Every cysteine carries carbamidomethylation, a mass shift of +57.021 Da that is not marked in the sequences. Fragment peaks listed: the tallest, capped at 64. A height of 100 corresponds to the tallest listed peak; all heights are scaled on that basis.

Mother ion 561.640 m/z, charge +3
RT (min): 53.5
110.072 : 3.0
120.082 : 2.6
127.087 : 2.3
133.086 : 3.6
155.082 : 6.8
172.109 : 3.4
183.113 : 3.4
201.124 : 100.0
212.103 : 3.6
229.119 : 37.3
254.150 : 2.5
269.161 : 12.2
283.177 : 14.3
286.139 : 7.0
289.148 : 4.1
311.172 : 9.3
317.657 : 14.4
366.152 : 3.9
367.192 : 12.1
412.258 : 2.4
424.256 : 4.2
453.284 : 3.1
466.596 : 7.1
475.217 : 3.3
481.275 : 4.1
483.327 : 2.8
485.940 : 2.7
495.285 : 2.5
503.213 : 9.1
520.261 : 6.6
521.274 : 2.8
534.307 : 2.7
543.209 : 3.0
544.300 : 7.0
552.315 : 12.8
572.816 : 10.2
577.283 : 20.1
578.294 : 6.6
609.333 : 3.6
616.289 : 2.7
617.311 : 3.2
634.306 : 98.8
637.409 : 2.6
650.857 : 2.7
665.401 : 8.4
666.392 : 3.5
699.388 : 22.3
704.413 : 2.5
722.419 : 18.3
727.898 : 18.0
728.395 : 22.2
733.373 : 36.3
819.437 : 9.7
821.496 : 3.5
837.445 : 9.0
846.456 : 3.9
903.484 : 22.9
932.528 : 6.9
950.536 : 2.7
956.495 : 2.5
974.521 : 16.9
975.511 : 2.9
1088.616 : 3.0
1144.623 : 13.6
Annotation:
* 269.161 = y2 +HL
* 520.261 = y5 +GGH
* 577.283 = y6 +G
* 289.148 = y6++
* 634.306 = y7 +G
* 317.657 = y7++
* 733.373 = y8 +V
* 367.192 = y8++
* 846.456 = y9 +L
* 903.484 = y10 +G
* 974.521 = y11 +A
* 544.300 = y12++ +L
* 1144.623 = y13 +G
* 572.816 = y13++
* 650.857 = y15++ +GV
* 699.388 = y16++ +P
* 466.596 = y16+++
* 727.898 = y17++ +G
* 229.119 = b2 +DL
* 286.139 = b3 +G
* 837.445 = b10
* 950.536 = b11 +L
* 521.274 = b6-H2O
* 578.294 = b7-H2O
* 819.437 = b10-H2O
* 932.528 = b11-H2O
* 1088.616 = b13-H2O
* 201.124 = a2
* 127.087 = internal GP-CO
* 155.082 = internal GP
* 212.103 = internal GPG
* 254.150 = internal PGV
* 311.172 = internal GPGV
* 424.256 = internal PGVGL
* 110.072 = imm. H
* 728.395 = y17++ M+1
Suggested sequence: DLGPGVGLAGLVGGGGHHL
Chance of being right: 99%
Elemental formula: C74H119N23O22
Explained intensity: 81%
Protein: Synaptotagmin-3 (SYT3, Q9BQG1)
Organism: Homo sapiens
Observed mass: 1681.898 Da
Order taken from the database: D1-L2, G5-V6, G15-H17, H18-L19

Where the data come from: Species sampled: Homo sapiens. The spectra were recorded with HCD fragmentation.